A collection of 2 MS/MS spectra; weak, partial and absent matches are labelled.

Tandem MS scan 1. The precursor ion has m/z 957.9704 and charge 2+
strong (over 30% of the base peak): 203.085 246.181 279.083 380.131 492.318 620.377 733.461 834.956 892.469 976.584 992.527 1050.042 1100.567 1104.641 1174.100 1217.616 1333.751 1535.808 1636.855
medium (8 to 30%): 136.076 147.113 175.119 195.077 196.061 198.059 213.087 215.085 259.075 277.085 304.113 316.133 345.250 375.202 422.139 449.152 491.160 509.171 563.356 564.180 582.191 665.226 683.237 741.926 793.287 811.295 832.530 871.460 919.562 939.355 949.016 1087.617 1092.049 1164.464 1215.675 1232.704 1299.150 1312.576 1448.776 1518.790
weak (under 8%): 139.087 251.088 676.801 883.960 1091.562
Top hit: MM[Oxidation]TSDTQQGSVIGAFVVK [0.55]; or M[Oxidation]MTSDTQQGSVIGAFVVK [0.45]
These differ only in where the modification sits.
Fragment matches, assuming the first: y1 +K = 147.11, y2 +V = 246.18, y3 +V = 345.25, y4 +F = 492.32, y5 +A = 563.36, y6 +G = 620.38, y7 +I = 733.46, y8 +V = 832.53, y9 +S = 919.56, y10 +G = 976.58, y11 +Q = 1104.64, y12 +Q = 1232.70, y13 +T = 1333.75, y14 +D = 1448.78, y15 +S = 1535.81, y16 +T = 1636.86, b2 +MM[Oxidation] = 279.08, b3 +T = 380.13, b5 +SD = 582.19, b6 +T = 683.24, b7 +Q = 811.30, b8 +Q = 939.36, y11-NH3 = 1087.62, y12-NH3 = 1215.68, y15-NH3 = 1518.79, b2-CH4SO = 215.09, b3-CH4SO = 316.13, b4-H2O = 449.15, b5-H2O = 564.18, b6-H2O = 665.23, b7-H2O = 793.29, b11-H2O = 1164.46, a2 = 251.09, int. TSD = 304.11, int. GAFV = 375.20

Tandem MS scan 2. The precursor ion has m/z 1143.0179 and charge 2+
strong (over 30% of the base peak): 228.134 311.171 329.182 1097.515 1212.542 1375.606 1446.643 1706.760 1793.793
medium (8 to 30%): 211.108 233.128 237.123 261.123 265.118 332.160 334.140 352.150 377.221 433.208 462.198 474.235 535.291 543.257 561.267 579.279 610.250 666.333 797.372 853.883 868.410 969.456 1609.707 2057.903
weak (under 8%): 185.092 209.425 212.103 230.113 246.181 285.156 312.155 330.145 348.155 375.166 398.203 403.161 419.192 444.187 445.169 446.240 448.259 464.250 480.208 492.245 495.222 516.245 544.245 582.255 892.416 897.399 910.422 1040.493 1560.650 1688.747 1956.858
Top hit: VQTYSPYAYDGATAMMSAMVK [0.99]
Monoisotopic mass: 2284.0214 Da; Cleavages seen: 18 of 20; Residues whose order the peaks leave open: V1-Q2, V20-K21
Fragment matches: y2 +VK = 246.18, y3 +M = 377.22, y4 +A = 448.26, y5 +S = 535.29, y6 +M = 666.33, y7 +M = 797.37, y8 +A = 868.41, y9 +T = 969.46, y10 +A = 1040.49, y11 +G = 1097.52, y12 +D = 1212.54, y13 +Y = 1375.61, y14 +A = 1446.64, y15 +Y = 1609.71, y16 +P = 1706.76, y16^2 = 853.88, y17 +S = 1793.79, y17^2 = 897.40, y18 +Y = 1956.86, y19 +T = 2057.90, b2 +VQ = 228.13, b3 +T = 329.18, b4 +Y = 492.25, b5 +S = 579.28, b8 +PYA = 910.42, y16-H2O = 1688.75, b2-NH3 = 211.11, b3-H2O = 311.17, b3-NH3 = 312.16, b4-H2O = 474.24, b5-H2O = 561.27, b8-H2O = 892.42, a4 = 464.25, int. SP = 185.09, int. QT-H2O = 212.10, int. QT = 230.11, int. PY-CO = 233.13, int. TY-CO = 237.12, int. PY = 261.12, int. TY = 265.12, int. YSP-H2O = 330.15, int. PYA = 332.16, int. TYS-H2O = 334.14, int. YSP = 348.16, int. TYS = 352.15, int. SPYA = 419.19, int. QTYS = 480.21, int. PYAY = 495.22, int. PYAYD = 610.25

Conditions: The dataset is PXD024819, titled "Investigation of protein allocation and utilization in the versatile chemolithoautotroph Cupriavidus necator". Sample source (organism): Cupriavidus necator H16. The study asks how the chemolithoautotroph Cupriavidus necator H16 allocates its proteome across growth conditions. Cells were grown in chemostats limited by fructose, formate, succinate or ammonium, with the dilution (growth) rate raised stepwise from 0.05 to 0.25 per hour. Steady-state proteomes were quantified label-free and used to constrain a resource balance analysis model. The protease here was trypsin. MS instrument: Q Exactive HF | fragmentation: HCD.